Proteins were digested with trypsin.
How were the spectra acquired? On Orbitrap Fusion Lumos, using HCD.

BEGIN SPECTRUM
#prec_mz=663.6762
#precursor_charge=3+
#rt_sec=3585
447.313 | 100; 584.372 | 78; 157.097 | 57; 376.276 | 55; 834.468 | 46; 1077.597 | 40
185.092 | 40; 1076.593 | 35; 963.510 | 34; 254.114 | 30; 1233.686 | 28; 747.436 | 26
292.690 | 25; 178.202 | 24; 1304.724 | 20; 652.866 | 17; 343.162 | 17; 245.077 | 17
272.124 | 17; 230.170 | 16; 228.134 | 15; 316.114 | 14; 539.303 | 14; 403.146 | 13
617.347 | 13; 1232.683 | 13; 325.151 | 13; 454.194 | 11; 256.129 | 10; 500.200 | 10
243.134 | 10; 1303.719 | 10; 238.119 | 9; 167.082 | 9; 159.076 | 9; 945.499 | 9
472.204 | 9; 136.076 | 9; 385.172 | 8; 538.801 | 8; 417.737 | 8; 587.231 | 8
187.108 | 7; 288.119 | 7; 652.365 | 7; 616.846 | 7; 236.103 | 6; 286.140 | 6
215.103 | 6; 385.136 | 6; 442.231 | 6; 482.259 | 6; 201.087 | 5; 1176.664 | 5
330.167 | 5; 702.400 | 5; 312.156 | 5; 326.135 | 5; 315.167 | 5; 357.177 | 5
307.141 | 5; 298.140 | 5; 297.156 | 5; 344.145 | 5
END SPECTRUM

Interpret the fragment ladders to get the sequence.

Precursor record: m/z 663.6762 | charge 3+ | neutral mass 1988.007 Da.

From the C-terminus, the y series, with water plus one proton (19.018) as its origin:
y1 376.276: +357.258 = K(+229.16)
y2 447.313: +71.037 = A
y3 584.372: +137.059 = H
y4 747.436: +163.064 = Y
y5 834.468: +87.032 = S
y6 963.510: +129.042 = E
y7 1076.593: +113.083 = L/I
y(n) 1232.683: +156.090 = a gap that fits R, or G + V (order open)
y(n) 1303.719: +71.036 = A
Step from the last y ion to MH+: 685.30 = residues left unassigned

Reading from the N-terminal end, the b series starts at a proton (1.007):
b2 185.092: +184.085 = a gap that fits P + S (order open)
b3 272.124: +87.032 = S
b4 343.162: +71.038 = A
b5 472.204: +129.042 = E
b6 587.231: +115.027 = D

The complement of y 1303.719 lies 99.07 from b 587.231: V

That gives <gap 184.085>SAEDVA<gap 156.090>LESYHAK[+229.1629]; these steps do not settle the rest. Leu and Ile weigh the same, so both are written L.

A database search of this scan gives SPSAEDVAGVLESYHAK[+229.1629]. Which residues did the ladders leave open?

The gap of 184.085 is SP, calculated 184.085.
The gap of 156.090 is GV, calculated 156.090.
Total: 1988.005 Da calculated, 1988.007 Da from the precursor.

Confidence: secure
Marked peaks:
447.313: y2+
584.372: y3+
157.097: a2+
376.276: y1+
834.468: y5+
1077.597: y7+ 13C
185.092: b2+
1076.593: y7+
963.510: y6+
254.114: b3-H2O+
747.436: y4+
292.690: y3++
343.162: b4+
245.077: int(ED)
272.124: b3+
230.170: tag ion
228.134: int(VAG)
316.114: int(AED)
403.146: int(SAED)
1232.683: y9+
325.151: b4-H2O+
454.194: b5-H2O+
256.129: int(PSA)
500.200: int(PSAED)
243.134: int(LE)
1303.719: y10+
238.119: int(PSA-H2O)
167.082: b2-H2O+
159.076: int(SA)
945.499: y6-H2O+
472.204: b5+
136.076: imm Y
385.172: int(PSAE)
538.801: y7++
417.737: y5++
587.231: b6+
187.108: int(DV-CO)
288.119: int(SAE)
652.365: y10++
616.846: y9++
286.140: int(DVA)
215.103: int(DV)
482.259: y6++
201.087: int(AE)
330.167: int(LES)
312.156: int(LES-H2O)
326.135: int(EDV-H2O)
315.167: a4+
344.145: int(EDV)